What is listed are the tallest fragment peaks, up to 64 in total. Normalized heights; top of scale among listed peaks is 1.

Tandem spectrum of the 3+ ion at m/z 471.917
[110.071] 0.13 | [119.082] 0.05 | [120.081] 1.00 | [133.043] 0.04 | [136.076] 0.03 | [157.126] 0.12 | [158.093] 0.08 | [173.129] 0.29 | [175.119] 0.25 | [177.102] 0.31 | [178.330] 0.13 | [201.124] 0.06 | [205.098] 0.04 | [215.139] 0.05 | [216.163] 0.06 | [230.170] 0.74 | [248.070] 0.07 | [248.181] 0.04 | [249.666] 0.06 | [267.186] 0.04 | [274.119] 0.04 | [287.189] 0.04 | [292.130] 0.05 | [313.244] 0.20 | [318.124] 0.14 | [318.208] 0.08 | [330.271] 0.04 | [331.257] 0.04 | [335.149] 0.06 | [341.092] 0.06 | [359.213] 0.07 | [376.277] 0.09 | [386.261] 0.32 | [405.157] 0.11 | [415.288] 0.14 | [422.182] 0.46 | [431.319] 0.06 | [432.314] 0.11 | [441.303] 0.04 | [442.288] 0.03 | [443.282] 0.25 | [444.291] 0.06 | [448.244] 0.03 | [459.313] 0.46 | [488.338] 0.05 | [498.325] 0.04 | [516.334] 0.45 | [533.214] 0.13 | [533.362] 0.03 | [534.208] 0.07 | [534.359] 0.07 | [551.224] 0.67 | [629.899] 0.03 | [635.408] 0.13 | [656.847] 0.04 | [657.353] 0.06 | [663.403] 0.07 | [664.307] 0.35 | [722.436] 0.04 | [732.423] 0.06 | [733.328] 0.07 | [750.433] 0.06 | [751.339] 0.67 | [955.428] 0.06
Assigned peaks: 175.119 -> y1 +R, 335.149 -> y2 +C(+57.02), 422.182 -> y3 +S, 551.224 -> y4 +E, 664.307 -> y5 +L, 751.339 -> y6 +S, 955.428 -> y8 +GF, 656.847 -> y9(2+) +K(+229.16), 459.313 -> b2 +TK(+229.16), 516.334 -> b3 +G, 663.403 -> b4 +F, 750.433 -> b5 +S, 158.093 -> y1-NH3, 318.124 -> y2-NH3, 405.157 -> y3-NH3, 533.214 -> y4-H2O, 733.328 -> y6-H2O, 441.303 -> b2-H2O, 442.288 -> b2-NH3, 498.325 -> b3-H2O, 249.666 -> b3-H2O(2+), 732.423 -> b5-H2O, 431.319 -> a2, 488.338 -> a3, 635.408 -> a4, 722.436 -> a5, 173.129 -> int SL-CO, 177.102 -> int GF-CO, 201.124 -> int SL, 205.098 -> int GF, 248.070 -> int SC(+57.02), 274.119 -> int GFS-H2O, 292.130 -> int GFS, 415.288 -> int K(+229.16)G, 120.081 -> imm(F), 133.043 -> imm(C(cam)), 230.170 -> whole tag, 657.353 -> y9(2+) M+1
Possible identities:
1) TK(+229.16)GFSLESC(+57.02)R (confidence 99%)
Modified residues: a TMT 6/10/11-plex tag on K2 and carbamidomethylation on C9 | Molecular formula: C57[13C]4H101N16[15N]O19S | Intensity explained: 77% | Cleavages seen: 9 of 9 | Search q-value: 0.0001 | Source protein: Calpain-1 catalytic subunit (CAPN1, P07384) | Organism: Homo sapiens | Observed mass: 1412.729 Da

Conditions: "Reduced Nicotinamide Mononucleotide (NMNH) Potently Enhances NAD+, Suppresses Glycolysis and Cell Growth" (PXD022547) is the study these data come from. Origin (species): Homo sapiens. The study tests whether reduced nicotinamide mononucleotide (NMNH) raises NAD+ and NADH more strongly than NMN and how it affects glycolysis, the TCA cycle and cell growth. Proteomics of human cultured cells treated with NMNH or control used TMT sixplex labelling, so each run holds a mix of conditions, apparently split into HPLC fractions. Experimental condition: material: cultured cells. Enzyme: trypsin. Spectra were recorded on Orbitrap Fusion Lumos using HCD fragmentation.